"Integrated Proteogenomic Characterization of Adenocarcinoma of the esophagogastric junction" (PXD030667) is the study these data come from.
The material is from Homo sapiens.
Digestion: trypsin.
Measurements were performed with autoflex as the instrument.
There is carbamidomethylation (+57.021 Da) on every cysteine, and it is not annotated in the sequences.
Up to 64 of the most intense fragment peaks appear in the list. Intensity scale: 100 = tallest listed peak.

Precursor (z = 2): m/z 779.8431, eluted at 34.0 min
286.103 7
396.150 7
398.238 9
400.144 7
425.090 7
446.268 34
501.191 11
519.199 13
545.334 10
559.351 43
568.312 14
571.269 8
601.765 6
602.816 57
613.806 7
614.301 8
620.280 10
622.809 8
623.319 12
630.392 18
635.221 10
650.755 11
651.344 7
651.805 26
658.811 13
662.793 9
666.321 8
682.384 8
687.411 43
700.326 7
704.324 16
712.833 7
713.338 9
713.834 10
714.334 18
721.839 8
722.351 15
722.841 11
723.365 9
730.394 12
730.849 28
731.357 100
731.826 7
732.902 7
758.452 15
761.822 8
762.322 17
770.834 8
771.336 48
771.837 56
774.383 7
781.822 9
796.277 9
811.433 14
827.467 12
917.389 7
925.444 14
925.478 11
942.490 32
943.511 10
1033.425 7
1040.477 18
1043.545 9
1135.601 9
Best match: ESSNTDS(ph)AGALGTLR
ID confidence: 99%
Modified residues: phosphorylation on S7; Chemical formula: C58H100N19O29P; Theoretical neutral mass: 1557.6672 Da; Share of listed intensity explained: 44%; Bond coverage: 8 of 14; Protein match: Nitric oxide synthase 3 (NOS3, P29474); Position in protein: 632-646; Taxon: Homo sapiens; Observed mass: 1557.672 Da; Order taken from the database: E1-N4, G12-R15
Ion assignments:
ion	m/z
b3-18	286.103
b4-18	400.144
y4	446.268
b5-18	501.191
b5	519.199
y5	559.351
y11^2+	571.269
y13-98^2+	622.809
y6	630.392
y13-18^2+	662.793
y14-98^2+	666.321
y7	687.411
p-98^2+	730.849
y8	758.452
p-18^2+	770.834
p-17^2+	771.336
p-17^2+ 13C	771.837
y9-98	827.467
y9	925.444
y10-98	942.490
y10	1040.477
y11-98	1043.545